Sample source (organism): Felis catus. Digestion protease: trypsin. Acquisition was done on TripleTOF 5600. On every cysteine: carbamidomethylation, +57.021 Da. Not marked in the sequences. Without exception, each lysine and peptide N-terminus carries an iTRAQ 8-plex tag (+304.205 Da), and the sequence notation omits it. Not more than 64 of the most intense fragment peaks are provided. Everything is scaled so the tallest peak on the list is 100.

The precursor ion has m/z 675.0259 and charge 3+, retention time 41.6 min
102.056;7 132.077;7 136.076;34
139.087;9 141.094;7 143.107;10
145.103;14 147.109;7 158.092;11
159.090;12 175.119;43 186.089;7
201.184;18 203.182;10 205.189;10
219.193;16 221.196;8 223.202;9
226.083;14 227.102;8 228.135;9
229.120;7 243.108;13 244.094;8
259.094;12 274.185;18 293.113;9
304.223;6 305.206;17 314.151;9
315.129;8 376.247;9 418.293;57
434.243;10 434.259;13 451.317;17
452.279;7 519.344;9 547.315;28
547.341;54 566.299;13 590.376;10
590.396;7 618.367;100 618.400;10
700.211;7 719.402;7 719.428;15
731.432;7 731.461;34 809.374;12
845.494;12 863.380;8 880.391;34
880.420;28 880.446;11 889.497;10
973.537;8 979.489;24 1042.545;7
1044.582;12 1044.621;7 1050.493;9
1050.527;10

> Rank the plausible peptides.
IEAINQAVANEYEVR
Probability correct: 0.99
Alternative assignments: none in contention

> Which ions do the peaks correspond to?
Imm-E 102.056; Imm-Y 136.076; y1-NH3 158.092; y1 175.119; int AN 186.089; int NE-H2O 226.083; int IN 228.135; int EV 229.120; int NQ 243.108; int NE 244.094; y2 274.185; int EY 293.113; int ANE 315.129; b1 418.293; a2 519.344; b2 547.341; y4 566.299; a3 590.376; b3 618.367; b4 731.461; y6 809.374; b5 845.494; y7-NH3 863.380; y7 880.420; y8 979.489; b7 1044.582; y9 1050.527

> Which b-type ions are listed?
b1, b2, b3, b4, b5 and b7.

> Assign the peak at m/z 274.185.
At m/z 274.185: y2, corresponding to the last 2 residues (VR), charge 1+.

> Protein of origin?
Family with sequence similarity 98 member A (FAM98A, A0ABI7WT26), residues 204 to 218.